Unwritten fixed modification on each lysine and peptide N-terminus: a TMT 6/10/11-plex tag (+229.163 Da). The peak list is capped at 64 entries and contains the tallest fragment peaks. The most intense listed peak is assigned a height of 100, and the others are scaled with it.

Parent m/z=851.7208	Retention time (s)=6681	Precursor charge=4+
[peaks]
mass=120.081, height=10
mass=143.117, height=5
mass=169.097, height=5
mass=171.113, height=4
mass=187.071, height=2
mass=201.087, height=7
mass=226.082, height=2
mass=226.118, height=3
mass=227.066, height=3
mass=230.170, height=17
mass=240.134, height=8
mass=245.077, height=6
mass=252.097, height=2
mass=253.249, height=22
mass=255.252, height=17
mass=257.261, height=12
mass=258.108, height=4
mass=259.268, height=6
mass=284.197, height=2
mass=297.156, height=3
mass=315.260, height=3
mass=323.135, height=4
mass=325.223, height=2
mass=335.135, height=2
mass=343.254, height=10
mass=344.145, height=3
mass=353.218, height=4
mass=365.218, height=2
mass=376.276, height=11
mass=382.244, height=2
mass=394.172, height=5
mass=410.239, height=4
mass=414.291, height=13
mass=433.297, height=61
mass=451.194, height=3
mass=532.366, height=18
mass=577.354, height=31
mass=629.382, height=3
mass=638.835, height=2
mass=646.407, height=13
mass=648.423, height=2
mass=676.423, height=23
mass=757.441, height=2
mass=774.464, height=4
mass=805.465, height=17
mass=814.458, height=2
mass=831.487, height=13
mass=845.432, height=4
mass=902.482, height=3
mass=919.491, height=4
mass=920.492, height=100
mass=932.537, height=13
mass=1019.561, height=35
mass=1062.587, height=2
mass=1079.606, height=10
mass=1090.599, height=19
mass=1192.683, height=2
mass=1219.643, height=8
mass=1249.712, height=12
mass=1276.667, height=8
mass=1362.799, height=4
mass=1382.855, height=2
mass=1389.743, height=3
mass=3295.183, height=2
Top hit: IAYVEDVAEGLENGPAALIGLFTGQNVGK - firm
Mods: only the fixed ones | Molecular formula: C148[13C]8H249N35[15N]2O47 | Monoisotopic mass: 3402.8441 Da | Precursor mass error: +2.9 ppm | Share of listed intensity explained: 84% | Backbone bonds with an ion: 22 of 28 | Protein match: Enoyl reductase (ER) domain-containing protein (KIW84_046223, A0A9D4XLD4) | Protein positions: 308-336 | Protein's organism: Pisum sativum | Neutral mass: 3402.854 Da | Order not shown by the fragments: E12-L18
Ions assigned:
y1	376.276
y2	433.297
y3	532.366
y4	646.407
y5	774.464
y6	831.487
y7	932.537
y8	1079.606
y9	1192.683
y10	1249.712
y11	1362.799
b1	343.254
b2	414.291
b3	577.354
b4	676.423
b5	805.465
b6	920.492
b7	1019.561
b8	1090.599
b9	1219.643
b10	1276.667
b11	1389.743
y4-NH3	629.382
y5-NH3	757.441
y6-NH3	814.458
y8-NH3	1062.587
b6-H2O	902.482
a1	315.260
a4	648.423
internal VA-CO	143.117
internal PA	169.097
internal VA	171.113
internal EG	187.071
internal AE	201.087
internal GPA	226.118
internal ED-H2O	227.066
internal PAA	240.134
internal ED	245.077
internal AEG	258.108
internal LIG	284.197
internal GPAA	297.156
internal VED	344.145
internal PAAL	353.218
F immonium	120.081
intact tag	230.170

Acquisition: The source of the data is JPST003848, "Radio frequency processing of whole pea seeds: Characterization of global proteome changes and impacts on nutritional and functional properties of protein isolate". The sample originates from Lathyrus oleraceus subsp. oleraceus. Recorded for this sample: material: seed protein isolate. Peptides were produced with trypsin as the protease. The measurements were made on Q Exactive.